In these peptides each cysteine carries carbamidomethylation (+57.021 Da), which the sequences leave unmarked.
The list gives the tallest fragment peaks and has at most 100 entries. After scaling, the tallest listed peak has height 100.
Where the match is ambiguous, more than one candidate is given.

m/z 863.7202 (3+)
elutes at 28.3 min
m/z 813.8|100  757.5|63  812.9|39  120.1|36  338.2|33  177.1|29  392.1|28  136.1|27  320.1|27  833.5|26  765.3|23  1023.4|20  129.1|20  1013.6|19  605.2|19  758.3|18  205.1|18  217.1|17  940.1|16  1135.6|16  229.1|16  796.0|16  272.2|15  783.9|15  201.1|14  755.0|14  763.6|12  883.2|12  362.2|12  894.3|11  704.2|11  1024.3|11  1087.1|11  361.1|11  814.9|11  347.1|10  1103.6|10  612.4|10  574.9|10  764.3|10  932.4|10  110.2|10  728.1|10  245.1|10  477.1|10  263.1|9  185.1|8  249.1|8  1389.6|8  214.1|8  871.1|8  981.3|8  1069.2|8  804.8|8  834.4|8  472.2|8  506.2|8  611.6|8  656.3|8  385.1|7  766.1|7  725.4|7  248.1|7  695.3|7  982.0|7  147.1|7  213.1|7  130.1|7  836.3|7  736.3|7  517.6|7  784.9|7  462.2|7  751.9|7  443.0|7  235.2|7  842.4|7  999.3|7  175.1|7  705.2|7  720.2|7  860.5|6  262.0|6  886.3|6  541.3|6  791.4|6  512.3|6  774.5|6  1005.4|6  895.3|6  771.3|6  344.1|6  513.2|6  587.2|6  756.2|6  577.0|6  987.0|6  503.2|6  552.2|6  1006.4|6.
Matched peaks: 120.1 -> imm F, 147.1 -> y1, 177.1 -> a2, 205.1 -> b2, 248.1 -> y2, 320.1 -> b3, 344.1 -> y3-H2O, 362.2 -> y3, 477.1 -> y4, 587.2 -> y5-H2O, 605.2 -> y5, 612.4 -> y10²⁺, 757.5 -> y19³⁺, 765.3 -> y6, 766.1 -> y6+i, 783.9 -> y13²⁺ or b14²⁺, 833.5 -> y14²⁺, 883.2 -> y15²⁺, 894.3 -> y7, 895.3 -> y7+i, 940.1 -> y16²⁺, 1013.6 -> y17²⁺, 1023.4 -> y8 or b9, 1087.1 -> y18²⁺, 1135.6 -> y19²⁺
Ranked matches:
* GFDPFM[+15.9949]NVVLDDTVEECKDNTK, probability 99%
PTMs: oxidation on M6 | Formula: C110H169N27O41S2 | Theoretical neutral mass: 2588.1411 Da | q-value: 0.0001 | From protein: Probable small nuclear ribonucleoprotein G (SNRPG, Q9VXE0) | Protein positions: 33-54 | Taxon: Drosophila melanogaster | Precursor neutral mass: 2588.139 Da

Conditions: The study's record names Drosophila melanogaster and Homo sapiens. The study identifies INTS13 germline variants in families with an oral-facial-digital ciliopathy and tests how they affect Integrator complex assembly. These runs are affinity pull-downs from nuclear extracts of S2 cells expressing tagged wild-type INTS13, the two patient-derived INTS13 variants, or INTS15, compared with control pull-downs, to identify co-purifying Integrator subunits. The sample: strain: S2. Proteins were cut into peptides with trypsin. Mass spectrometer used: Orbitrap Fusion. Expect fragment mass errors of up to 0.5 m/z.